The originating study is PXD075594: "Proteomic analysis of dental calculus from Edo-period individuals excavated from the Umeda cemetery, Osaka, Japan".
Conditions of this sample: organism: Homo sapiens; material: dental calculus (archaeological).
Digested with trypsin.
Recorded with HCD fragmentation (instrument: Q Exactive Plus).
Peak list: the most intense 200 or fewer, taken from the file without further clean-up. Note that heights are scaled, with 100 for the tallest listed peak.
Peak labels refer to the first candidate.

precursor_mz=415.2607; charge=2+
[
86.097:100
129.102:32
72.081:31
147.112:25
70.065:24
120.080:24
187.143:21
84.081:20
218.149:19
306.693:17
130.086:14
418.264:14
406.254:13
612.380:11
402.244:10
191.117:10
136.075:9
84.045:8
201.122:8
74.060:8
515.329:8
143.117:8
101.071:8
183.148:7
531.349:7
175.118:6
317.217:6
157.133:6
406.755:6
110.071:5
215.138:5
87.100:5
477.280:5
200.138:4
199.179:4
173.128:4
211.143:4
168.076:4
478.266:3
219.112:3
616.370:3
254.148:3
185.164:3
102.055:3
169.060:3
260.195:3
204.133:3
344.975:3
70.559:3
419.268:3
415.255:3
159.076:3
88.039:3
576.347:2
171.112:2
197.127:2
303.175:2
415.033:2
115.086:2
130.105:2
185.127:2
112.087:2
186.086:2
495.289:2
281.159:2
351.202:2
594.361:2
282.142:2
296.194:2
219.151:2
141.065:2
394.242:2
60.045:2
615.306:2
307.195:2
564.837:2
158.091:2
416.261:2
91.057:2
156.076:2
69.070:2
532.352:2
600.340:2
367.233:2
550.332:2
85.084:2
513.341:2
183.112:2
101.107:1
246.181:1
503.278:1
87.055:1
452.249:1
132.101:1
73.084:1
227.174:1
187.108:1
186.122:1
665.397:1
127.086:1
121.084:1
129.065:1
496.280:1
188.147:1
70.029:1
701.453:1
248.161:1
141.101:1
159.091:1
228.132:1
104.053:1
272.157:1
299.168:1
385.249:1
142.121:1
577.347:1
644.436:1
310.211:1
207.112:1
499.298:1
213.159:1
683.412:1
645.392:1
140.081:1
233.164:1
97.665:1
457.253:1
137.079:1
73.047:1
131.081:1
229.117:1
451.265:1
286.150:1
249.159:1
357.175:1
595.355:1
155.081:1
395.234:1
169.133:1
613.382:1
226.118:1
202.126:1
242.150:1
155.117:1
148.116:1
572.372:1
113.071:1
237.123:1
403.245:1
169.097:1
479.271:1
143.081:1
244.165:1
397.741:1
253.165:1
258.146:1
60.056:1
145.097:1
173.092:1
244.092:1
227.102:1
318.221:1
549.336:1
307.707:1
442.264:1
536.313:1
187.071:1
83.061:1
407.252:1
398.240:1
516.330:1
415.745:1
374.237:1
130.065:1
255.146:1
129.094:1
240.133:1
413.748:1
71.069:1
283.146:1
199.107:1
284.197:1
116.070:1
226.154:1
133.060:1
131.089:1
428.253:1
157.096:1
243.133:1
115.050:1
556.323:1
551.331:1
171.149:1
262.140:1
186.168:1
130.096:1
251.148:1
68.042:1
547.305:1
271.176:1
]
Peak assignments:
m/z 72.081: Imm-V
m/z 73.084: Imm-V 13C
m/z 74.060: Imm-T
m/z 84.045: Imm-Q-NH3
m/z 84.081: Imm-K-NH3
m/z 85.084: Imm-K-NH3 13C
m/z 86.097: Imm-L/I
m/z 87.100: Imm-L/I 13C
m/z 101.071: a(1)
m/z 101.107: Imm-K
m/z 129.102: y(1)-H2O
m/z 130.086: y(1)-NH3
m/z 143.117: int. GL-CO
m/z 147.112: y(1)
m/z 148.116: y(1) 13C
m/z 158.091: a(2)
m/z 168.076: b(2)-H2O
m/z 169.060: b(2)-NH3
m/z 171.112: int. GL
m/z 186.086: b(2)
m/z 187.143: int. LT-CO
m/z 188.147: int. LT-CO 13C
m/z 197.127: int. LT-H2O
m/z 199.179: int. LL-CO
m/z 200.138: y(2)-H2O
m/z 201.122: y(2)-NH3
m/z 202.126: y(2)-NH3 13C
m/z 215.138: int. LT
m/z 218.149: y(2)
m/z 219.151: y(2) 13C
m/z 227.174: int. LL
m/z 254.148: int. TVA-H2O
m/z 271.176: a(3)
m/z 272.157: int. TVA
m/z 281.159: b(3)-H2O
m/z 282.142: b(3)-NH3
m/z 283.146: b(3)-NH3 13C
m/z 284.197: int. GLL
m/z 299.168: b(3)
m/z 317.217: y(3)
m/z 318.221: y(3) 13C
m/z 394.242: b(4)-H2O
m/z 406.254: precursor-H2O^2
m/z 406.755: precursor-H2O^2 13C
m/z 418.264: y(4)
m/z 419.268: y(4) 13C
m/z 495.289: b(5)-H2O
m/z 496.280: b(5)-NH3
m/z 513.341: y(5)-H2O
m/z 531.349: y(5)
m/z 532.352: y(5) 13C
m/z 594.361: b(6)-H2O
m/z 644.436: y(6)
m/z 665.397: b(7)-H2O
m/z 683.412: b(7)
m/z 701.453: y(7)
Call: QGLLTVAK
Certainty: very high, 99%
Also possible: none found
Modified residues: none
Calculated monoisotopic mass: 828.5069 Da
Mass error: -0.1 ppm